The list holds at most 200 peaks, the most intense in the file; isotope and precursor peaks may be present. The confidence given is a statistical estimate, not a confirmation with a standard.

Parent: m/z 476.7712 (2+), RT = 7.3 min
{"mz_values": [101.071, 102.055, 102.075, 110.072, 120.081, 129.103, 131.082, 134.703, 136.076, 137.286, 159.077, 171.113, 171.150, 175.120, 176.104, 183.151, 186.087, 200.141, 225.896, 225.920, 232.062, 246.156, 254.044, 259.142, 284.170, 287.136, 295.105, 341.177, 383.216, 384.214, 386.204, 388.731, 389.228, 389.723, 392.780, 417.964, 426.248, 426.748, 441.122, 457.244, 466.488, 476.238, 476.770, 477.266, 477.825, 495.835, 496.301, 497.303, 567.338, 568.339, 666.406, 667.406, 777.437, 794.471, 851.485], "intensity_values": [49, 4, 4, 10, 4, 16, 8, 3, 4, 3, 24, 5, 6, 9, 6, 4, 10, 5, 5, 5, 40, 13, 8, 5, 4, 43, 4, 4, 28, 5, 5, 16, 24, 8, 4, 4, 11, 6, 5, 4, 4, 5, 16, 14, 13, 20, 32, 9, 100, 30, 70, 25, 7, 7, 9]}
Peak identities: y1 175.120 | y2 246.156 | y3 383.216 | y4 496.301 | y7 851.485 | y7++ 426.248 | b4 457.244 | prec++ 476.770 | imm(Q) 101.071 | imm(H) 110.072 | imm(Q) iso1 102.075 | y7++ iso1 426.748 | y4 iso1 497.303
Candidate: TLNQLHAR
Reliability: 0.98
Mods: none; Elemental formula: C40H69N15O12; Monoisotopic mass: 951.5250 Da; Precursor error: +3.0 ppm; Matched intensity: 26%; Bonds covered: 5 of 7; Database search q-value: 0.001; Neutral mass: 951.528 Da; Stretches of unproven order: L2-Q4

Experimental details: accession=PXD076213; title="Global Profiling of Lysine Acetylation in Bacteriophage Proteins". SDS lysis with sonication, acetone precipitation, solubilisation in urea, RapiGest or deoxycholate, reduction and alkylation, trypsin digestion, C18 desalting, PTMScan acetyl-lysine immunoaffinity enrichment, LC-MS/MS on a Q Exactive HF. enzyme=trypsin. Instrument and fragmentation method: Q Exactive HF, HCD.